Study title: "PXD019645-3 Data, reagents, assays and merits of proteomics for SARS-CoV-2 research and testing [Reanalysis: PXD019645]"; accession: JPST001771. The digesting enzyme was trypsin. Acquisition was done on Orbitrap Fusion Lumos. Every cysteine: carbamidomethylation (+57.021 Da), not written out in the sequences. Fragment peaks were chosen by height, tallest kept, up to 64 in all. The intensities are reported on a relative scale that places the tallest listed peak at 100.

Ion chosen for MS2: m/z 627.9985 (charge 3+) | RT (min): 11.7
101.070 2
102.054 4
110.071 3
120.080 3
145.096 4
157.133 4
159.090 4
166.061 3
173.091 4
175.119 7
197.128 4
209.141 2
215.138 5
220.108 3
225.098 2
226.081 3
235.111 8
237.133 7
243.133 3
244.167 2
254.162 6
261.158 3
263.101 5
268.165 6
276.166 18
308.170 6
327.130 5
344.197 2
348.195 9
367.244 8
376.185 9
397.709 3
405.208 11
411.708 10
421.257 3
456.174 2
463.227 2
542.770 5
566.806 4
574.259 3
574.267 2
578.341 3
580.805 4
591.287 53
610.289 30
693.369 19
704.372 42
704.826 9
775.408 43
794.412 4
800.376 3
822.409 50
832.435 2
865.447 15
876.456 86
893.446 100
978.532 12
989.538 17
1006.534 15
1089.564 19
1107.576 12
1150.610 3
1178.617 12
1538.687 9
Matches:
1. RPLPGGDEAITAIWETR: 99%
Formula: C83H132N24O26
Monoisotopic mass: 1880.9745 Da
Precursor mass error: -0.4 ppm
Explained intensity: 80%
Bond coverage: 13 of 16
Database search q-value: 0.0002
Ion assignments: 175.119 y1, 276.166 y2, 405.208 y3, 591.287 y4, 704.372 y5, 775.408 y6, 876.456 y7, 989.538 y8, 254.162 b2, 367.244 b3, 578.341 b6, 693.369 b7, 822.409 b8, 411.708 b8 2+, 893.446 b9, 1006.534 b10, 1107.576 b11, 1178.617 b12, 574.259 y4-NH3, 237.133 b2-NH3, 1089.564 b11-H2O, 580.805 b12-H2O 2+, 794.412 a8, 865.447 a9, 978.532 a10, 145.096 int. TA-CO, 173.091 int. TA, 197.128 int. IT-H2O, 215.138 int. IT, 268.165 int. LPG, 327.130 int. PGGD, 456.174 int. PGGDE, 102.054 imm(E), 159.090 imm(W)